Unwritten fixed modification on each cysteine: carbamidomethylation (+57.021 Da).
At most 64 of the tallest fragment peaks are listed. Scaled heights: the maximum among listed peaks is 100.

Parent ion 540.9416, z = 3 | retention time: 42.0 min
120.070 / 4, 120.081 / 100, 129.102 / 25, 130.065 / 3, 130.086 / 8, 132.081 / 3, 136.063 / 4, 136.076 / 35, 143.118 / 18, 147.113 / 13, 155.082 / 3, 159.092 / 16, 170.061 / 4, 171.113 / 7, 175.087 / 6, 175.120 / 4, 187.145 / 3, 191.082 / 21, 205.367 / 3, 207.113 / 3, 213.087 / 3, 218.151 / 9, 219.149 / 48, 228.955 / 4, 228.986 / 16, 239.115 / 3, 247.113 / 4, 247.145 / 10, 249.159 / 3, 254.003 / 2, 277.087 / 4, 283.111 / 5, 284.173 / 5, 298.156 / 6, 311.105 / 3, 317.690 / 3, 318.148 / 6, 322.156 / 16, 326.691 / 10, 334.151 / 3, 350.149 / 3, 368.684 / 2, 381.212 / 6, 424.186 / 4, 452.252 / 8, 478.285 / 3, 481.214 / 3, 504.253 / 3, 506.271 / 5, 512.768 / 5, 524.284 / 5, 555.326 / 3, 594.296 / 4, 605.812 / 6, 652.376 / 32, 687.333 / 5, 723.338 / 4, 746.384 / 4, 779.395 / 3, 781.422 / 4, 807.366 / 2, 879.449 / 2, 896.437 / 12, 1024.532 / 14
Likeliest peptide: AVM[+15.9949]YLEM[+15.9949]VPGITHK
ID confidence: almost certain, 99%
Chemical formula: C72H117N17O21S2
Calculated monoisotopic mass: 1619.8051 Da
Matched intensity: 31%
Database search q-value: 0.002
Residues the ladder does not order: A1-V2, M7-V8, G10-T12
Peak assignments:
- y1-18, 129.10
- y1-17, 130.09
- immonium Y, 136.08
- a2, 143.12
- y1, 147.11
- b2, 171.11
- y2, 284.17
- y6-18^2, 317.69
- b3, 318.15
- y6^2, 326.69
- b4, 481.21
- internal-PGITH, 506.27
- y5, 555.33
- b5, 594.30
- y6, 652.38
- b6, 723.34

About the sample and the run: The proteins had been digested by trypsin. Peptides were fragmented with HCD and the spectra were recorded on Orbitrap Exploris 480.